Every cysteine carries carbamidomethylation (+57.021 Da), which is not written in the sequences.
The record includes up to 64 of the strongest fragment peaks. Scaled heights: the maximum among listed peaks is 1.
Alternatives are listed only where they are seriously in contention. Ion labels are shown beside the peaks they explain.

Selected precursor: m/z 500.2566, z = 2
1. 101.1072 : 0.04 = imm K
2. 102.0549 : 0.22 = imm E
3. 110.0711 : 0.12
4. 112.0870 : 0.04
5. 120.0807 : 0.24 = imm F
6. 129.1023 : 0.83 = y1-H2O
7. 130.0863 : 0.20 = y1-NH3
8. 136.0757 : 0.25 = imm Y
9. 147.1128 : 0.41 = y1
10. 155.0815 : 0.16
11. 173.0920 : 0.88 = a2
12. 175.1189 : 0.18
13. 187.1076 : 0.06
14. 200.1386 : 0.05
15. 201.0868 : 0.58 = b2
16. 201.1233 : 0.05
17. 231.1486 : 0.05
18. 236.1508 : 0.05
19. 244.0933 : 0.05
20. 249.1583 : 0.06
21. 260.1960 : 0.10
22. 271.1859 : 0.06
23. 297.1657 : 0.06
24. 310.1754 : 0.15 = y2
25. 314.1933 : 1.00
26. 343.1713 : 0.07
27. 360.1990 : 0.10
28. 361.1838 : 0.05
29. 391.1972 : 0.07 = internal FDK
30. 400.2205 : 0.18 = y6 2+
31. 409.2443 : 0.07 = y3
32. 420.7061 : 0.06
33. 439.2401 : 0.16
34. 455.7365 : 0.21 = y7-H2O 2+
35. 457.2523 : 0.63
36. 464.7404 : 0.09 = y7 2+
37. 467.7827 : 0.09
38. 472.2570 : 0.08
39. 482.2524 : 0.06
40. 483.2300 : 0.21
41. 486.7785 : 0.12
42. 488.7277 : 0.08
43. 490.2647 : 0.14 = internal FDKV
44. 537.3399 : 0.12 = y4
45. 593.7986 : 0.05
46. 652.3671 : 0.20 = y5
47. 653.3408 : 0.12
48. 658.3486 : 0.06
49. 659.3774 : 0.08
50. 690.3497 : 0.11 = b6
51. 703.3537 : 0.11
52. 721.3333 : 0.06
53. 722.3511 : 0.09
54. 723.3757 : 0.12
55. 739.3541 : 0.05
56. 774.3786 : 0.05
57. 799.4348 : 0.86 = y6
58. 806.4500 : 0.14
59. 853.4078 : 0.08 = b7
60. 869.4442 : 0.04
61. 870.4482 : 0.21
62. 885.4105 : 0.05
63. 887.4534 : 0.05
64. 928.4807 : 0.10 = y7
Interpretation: AEFDKVYK, strong, 90%
PTMs: none
Elemental formula: C47H70N10O14
Calculated mass: 998.5073 Da
Explained intensity: 54%
Bonds covered: 7 of 7
Order taken from the database: none

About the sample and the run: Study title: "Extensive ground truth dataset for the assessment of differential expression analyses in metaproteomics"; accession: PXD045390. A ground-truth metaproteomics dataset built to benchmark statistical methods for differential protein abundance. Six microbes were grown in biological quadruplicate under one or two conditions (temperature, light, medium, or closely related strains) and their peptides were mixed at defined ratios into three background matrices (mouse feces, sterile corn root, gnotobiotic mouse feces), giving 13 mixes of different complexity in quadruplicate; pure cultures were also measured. The peptides result from digestion with trypsin. MS instrument: Orbitrap Exploris 480 | fragmentation: HCD.